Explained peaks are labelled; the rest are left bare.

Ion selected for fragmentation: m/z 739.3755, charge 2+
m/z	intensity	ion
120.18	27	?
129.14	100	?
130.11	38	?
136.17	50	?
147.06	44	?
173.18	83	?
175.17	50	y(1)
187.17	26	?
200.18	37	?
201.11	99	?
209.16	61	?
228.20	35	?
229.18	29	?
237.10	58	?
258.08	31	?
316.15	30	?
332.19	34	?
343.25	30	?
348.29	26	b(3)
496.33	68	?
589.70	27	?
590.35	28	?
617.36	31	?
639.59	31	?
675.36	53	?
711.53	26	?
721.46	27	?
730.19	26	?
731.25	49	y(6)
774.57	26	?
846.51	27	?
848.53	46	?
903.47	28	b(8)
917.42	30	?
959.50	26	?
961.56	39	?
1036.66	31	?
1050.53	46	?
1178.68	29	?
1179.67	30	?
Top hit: EM[+15.9949]ALATNRSLAER (prob. 65%) or QAVEEMMDRIKK (prob. 10%) or other (prob. 25%)
The evidence is split between these peptides.

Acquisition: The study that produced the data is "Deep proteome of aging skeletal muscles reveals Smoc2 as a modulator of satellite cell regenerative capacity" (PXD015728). The sample was sourced from Homo sapiens. Proteins were cut into peptides with trypsin. The mass spectrometer was Orbitrap Fusion Lumos. Expect fragment mass errors of up to 0.5 m/z.